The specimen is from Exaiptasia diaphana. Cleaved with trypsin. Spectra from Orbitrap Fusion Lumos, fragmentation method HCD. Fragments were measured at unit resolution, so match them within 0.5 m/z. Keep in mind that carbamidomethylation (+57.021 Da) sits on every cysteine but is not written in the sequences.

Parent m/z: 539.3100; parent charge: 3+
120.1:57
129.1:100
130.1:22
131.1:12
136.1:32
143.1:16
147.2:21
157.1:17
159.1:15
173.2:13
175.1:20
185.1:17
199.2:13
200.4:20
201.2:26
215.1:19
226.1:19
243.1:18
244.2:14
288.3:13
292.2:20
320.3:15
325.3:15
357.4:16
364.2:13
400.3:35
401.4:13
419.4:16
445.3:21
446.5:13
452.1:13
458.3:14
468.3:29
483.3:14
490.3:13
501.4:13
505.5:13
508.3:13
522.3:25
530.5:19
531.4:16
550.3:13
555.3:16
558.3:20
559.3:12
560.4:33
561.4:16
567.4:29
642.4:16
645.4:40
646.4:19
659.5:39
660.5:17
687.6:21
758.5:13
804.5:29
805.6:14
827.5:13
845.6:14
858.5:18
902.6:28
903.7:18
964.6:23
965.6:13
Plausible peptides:
* KNPQVFGSVVDGLKK - confident
Mods: none
Precursor error: -0.7 ppm
Explained intensity: 41%
From protein: Achaete scute target 1 (A0A913WUC2)
Organism: Exaiptasia diaphana
Peak labels:
mz,ion
147.2,y1
445.3,y4
560.4,y5
659.5,y6
758.5,y7
845.6,y8
902.6,y9
687.6,y13^2
243.1,b2
468.3,b4
567.4,b5
858.5,b8
129.1,y1-H2O
642.4,y6-NH3
226.1,b2-NH3
550.3,b5-NH3
120.1,imm(F)
561.4,y5 iso1
660.5,y6 iso1
903.7,y9 iso1